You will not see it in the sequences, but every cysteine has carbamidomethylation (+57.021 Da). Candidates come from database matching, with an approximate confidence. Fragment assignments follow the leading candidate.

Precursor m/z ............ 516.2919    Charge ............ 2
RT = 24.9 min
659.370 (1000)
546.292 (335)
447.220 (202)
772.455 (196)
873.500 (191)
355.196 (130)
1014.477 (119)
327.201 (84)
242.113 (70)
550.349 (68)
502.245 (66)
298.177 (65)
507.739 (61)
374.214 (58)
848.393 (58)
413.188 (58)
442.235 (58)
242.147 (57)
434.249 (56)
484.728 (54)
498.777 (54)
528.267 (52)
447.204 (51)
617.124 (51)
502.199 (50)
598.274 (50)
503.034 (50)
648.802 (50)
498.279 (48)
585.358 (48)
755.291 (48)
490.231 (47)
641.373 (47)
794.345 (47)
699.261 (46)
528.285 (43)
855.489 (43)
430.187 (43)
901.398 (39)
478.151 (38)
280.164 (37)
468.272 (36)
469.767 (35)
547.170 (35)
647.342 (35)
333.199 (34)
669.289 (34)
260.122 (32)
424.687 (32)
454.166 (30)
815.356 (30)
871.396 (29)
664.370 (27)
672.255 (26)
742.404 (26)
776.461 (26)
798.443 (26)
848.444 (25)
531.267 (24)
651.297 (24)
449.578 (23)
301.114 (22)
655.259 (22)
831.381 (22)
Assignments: 447.220 -> y5 | 546.292 -> y6 | 659.370 -> y7 | 772.455 -> y8 | 873.500 -> y9 | 260.122 -> b3 | 585.358 -> b6 | 430.187 -> y5-NH3 | 855.489 -> y9-H2O | 242.113 -> b3-H2O | 355.196 -> b4-H2O | 301.114 -> int. N[Deamidated]GGA
Sequences that fit:
1) GTTIIVN[Deamidated]GGAK	0.85
Error: +3.3 ppm
Explained intensity: 50%
Source protein: HmuY protein (BKM63_02615, A0A1J7CNH2)
Protein positions: 79-89
Precursor neutral mass: 1030.569 Da
Stretches of unproven order: G1-T2, N7-K11

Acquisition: Species sampled: Flavobacterium johnsoniae. Sample details: medium: CYE medium. Proteins were digested with trypsin. The experiment used timsTOF Pro as its mass spectrometer.